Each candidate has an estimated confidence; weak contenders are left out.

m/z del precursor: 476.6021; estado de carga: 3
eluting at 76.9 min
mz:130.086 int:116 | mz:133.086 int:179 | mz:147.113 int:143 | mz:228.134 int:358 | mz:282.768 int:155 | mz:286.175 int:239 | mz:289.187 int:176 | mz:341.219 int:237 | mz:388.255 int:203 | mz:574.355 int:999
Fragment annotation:
y1 +K 147.113
y3 +AA 289.187
y4 +V 388.255
y6 +SV 574.355
b2 +IN 228.134
b3 +I 341.219
y1-17 130.086
internal VSV 286.175
Interpretation: INIPADMVSVVAAK 90%
Monoisotopic mass: 1426.7854 Da; Intensity explained: 88%; Bonds covered: 6 of 13; Source protein: Nebulin (Neb, A0A571BF58); Organism: Mus musculus; Precursor neutral mass: 1426.784 Da; Residues the ladder does not order: I1-N2, P4-V8, S9-V10

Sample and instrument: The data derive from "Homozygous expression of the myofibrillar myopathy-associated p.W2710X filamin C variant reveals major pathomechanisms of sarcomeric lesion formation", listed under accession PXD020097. Taxon: Mus musculus. Laser microdissection of type I and II soleus fiber sarcoplasm; formic acid lysis, reduction/alkylation, tryptic digestion; ~200 ng peptides on UltiMate 3000 nano LC coupled to Q Exactive, label-free DDA; Mascot search, spectral counting. Experimental condition: material: soleus muscle fiber sarcoplasm, laser-microdissected; extract: tryptic digest. Protease: trypsin. Instrument: Q Exactive.